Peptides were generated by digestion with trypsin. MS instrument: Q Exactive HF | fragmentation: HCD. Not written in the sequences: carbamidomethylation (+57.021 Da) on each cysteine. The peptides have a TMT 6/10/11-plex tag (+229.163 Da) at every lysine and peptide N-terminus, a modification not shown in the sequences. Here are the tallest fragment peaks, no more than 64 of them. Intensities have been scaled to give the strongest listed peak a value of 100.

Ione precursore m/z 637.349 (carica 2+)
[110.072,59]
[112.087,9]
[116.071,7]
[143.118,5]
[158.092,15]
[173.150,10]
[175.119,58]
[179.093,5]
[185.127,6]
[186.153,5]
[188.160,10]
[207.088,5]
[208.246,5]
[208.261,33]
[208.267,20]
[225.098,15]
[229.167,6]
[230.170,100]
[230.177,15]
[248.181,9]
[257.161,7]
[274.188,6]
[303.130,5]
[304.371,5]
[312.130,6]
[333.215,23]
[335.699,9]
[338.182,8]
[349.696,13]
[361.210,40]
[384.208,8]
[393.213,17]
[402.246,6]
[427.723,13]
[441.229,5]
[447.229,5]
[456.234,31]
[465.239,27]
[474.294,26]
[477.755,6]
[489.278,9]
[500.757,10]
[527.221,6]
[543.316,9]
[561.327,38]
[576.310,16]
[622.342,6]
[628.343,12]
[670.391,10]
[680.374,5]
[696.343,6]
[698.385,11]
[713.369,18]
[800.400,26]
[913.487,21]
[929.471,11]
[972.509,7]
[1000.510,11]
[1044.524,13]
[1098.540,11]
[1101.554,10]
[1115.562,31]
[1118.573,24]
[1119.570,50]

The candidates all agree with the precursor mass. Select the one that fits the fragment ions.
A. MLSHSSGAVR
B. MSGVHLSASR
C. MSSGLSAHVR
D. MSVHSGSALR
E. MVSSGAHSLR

MLSHSSGAVR, listed as A.

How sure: 99%
Interpreted peaks:
230.170 → cleaved tag
110.072 → imm(H)
175.119 → y(1)
361.210 → b(1)
561.327 → b(3)
456.234 → b(7)-H2O++
465.239 → b(7)++
800.400 → y(8)
474.294 → b(2)
333.215 → a(1)
913.487 → y(9)
713.369 → y(7)
393.213 → b(5)++
576.310 → y(6)
225.098 → internal-SH
158.092 → y(1)-NH3
427.723 → b(6)-H2O++
628.343 → p-H2O++
929.471 → b(7)
698.385 → b(4)
1000.510 → b(8)
670.391 → a(4)
500.757 → b(8)++
489.278 → y(5)
112.087 → imm(R-NH3)
543.316 → b(3)-H2O
338.182 → internal-LSH
384.208 → b(5)-H2O++
257.161 → y(2)-NH3
972.509 → a(8)
402.246 → y(4)
696.343 → y(7)-NH3
274.188 → y(2)
312.130 → internal-SHS
680.374 → b(4)-H2O
207.088 → internal-SH-H2O
303.130 → internal-SSGA